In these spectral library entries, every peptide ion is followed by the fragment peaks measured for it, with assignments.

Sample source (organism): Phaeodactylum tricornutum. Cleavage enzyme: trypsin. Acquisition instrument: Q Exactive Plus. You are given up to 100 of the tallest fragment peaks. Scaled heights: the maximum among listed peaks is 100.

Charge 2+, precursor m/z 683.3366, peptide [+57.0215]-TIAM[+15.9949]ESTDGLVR
101.071	5	?
102.055	5	immonium E
110.071	9	?
113.071	9	?
115.086	3	?
120.081	14	?
127.086	7	?
129.065	2	?
129.102	22	?
130.086	3	?
131.081	33	a1
133.043	3	?
136.075	22	?
138.055	7	?
141.066	4	?
141.102	2	?
143.081	2	?
143.117	6	int GL-CO
145.060	2	?
147.113	6	?
155.081	3	?
155.118	2	?
157.060	5	?
157.133	3	int IA-CO
158.092	28	y1-NH3
159.076	3	b1
169.097	2	?
169.133	2	?
171.076	2	?
171.112	3	int GL
173.092	2	?
173.127	3	?
175.118	22	y1
181.133	2	?
183.112	2	?
184.071	3	?
185.091	2	?
185.128	2	int IA
185.164	2	int LV-CO
186.123	3	?
187.071	2	?
187.107	2	?
187.143	2	?
197.128	3	?
199.070	2	?
199.143	8	?
200.138	11	?
201.122	2	?
202.053	3	?
202.081	4	?
204.135	3	?
211.107	2	?
211.144	2	?
213.086	2	?
213.159	2	int LV
215.138	3	?
219.080	5	int AM[+15.9949]
219.149	2	?
223.106	2	?
226.118	2	?
226.154	7	?
227.139	3	?
228.133	6	?
244.165	100	a2
249.159	2	?
254.149	4	b2-H2O
268.165	2	?
272.159	21	b2
274.186	3	y2
277.084	3	int M[+15.9949]E
288.202	5	?
290.081	2	?
298.176	2	?
324.129	2	?
343.196	11	b3
346.180	3	?
347.134	2	?
348.121	2	int AM[+15.9949]E
444.292	29	y4
480.241	2	?
515.759	4	?
559.320	3	y5
660.367	6	y6
704.332	2	?
747.398	16	y7
858.424	3	y8-H2O
876.439	17	y8
928.499	3	?
932.448	2	?
959.476	16	y9-CH4SO
1003.488	3	?
1012.490	3	?
1023.472	8	y9
1030.514	61	y10-CH4SO
1064.531	2	?
1076.510	3	y10-H2O
1078.498	2	?
1094.512	24	y10
1135.551	2	?
1143.589	3	?
P(correct): 0.85